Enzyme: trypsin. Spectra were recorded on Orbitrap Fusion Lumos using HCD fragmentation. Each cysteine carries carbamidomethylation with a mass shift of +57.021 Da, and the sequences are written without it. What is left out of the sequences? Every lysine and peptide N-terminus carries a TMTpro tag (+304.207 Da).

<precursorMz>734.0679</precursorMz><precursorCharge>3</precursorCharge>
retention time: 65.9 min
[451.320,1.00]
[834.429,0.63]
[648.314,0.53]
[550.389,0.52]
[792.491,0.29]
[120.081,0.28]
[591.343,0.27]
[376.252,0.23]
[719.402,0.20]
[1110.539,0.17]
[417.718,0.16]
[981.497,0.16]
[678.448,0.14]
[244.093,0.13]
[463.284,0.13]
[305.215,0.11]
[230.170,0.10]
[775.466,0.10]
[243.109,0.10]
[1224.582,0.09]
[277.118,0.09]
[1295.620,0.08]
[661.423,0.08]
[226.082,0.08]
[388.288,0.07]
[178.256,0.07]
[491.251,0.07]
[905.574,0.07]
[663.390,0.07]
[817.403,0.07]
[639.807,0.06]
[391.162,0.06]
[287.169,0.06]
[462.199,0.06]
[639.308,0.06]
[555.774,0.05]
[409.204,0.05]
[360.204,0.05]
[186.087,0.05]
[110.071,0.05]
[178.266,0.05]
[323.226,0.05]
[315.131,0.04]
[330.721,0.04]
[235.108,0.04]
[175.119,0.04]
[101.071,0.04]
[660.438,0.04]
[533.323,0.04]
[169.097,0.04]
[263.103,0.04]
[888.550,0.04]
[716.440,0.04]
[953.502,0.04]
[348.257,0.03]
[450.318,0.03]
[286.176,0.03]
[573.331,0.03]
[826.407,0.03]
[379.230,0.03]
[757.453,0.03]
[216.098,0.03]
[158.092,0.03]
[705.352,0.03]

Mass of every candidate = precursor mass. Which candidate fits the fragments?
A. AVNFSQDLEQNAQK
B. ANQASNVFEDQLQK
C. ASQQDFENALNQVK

C
Matched b and y fragment ions: 2 for A, 2 for B and 14 for C.

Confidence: 99%
Matched peaks: 451.32 [y(1)] | 834.43 [b(5)] | 550.39 [y(2)] | 792.49 [y(4)] | 120.08 [imm(F)] | 591.34 [b(3)] | 376.25 [b(1)] | 719.40 [b(4)] | 1110.54 [b(7)] | 981.50 [b(6)] | 678.45 [y(3)] | 244.09 [QD internal] | 463.28 [b(2)] | 305.22 [whole tag] | 775.47 [y(4)-NH3] | 243.11 [NQ internal] | 1224.58 [b(8)] | 277.12 [FE internal] | 1295.62 [b(9)] | 661.42 [y(3)-NH3] | 905.57 [y(5)] | 817.40 [b(5)-NH3] | 391.16 [QDF internal] | 462.20 [FENA internal] | 186.09 [NA internal] | 315.13 [ENA internal] | 235.11 [DF-CO internal] | 101.07 [imm(Q)] | 660.44 [y(3)-H2O] | 263.10 [DF internal] | 888.55 [y(5)-NH3] | 953.50 [a(6)] | 348.26 [a(1)] | 573.33 [b(3)-H2O] | 216.10 [SQ internal] | 158.09 [NA-CO internal]